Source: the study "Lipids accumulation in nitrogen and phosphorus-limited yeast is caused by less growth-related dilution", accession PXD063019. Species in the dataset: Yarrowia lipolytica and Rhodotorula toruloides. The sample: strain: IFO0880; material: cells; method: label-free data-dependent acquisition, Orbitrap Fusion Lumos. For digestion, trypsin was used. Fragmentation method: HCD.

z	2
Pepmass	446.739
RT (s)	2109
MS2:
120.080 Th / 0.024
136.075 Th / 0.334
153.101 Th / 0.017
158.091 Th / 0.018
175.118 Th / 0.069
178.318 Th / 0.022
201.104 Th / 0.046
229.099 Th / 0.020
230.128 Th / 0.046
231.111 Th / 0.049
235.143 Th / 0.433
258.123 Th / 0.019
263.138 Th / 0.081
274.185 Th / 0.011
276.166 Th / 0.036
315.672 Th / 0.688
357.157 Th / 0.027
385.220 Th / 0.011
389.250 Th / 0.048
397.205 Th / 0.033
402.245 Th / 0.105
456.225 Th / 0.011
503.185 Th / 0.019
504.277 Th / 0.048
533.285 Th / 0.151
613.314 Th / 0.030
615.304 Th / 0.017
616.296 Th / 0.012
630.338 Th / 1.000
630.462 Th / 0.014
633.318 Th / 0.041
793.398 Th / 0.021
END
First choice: VYPMQVR - 99%
Modifications: none
Calculated monoisotopic mass: 891.4637 Da
Share of listed intensity explained: 88%
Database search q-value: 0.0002
Stretches of unproven order: none
Fragment matches:
m/z 136.08: Y immonium
m/z 158.09: y1-NH3
m/z 175.12: y1
m/z 201.10: int(PM-CO)
m/z 229.10: int(PM)
m/z 235.14: a2
m/z 263.14: b2
m/z 274.19: y2
m/z 315.67: y5++
m/z 357.16: int(PMQ)
m/z 385.22: y3-NH3
m/z 397.21: y6++
m/z 402.25: y3
m/z 456.23: int(PMQV)
m/z 533.29: y4
m/z 613.31: y5-NH3
m/z 630.34: y5
m/z 793.40: y6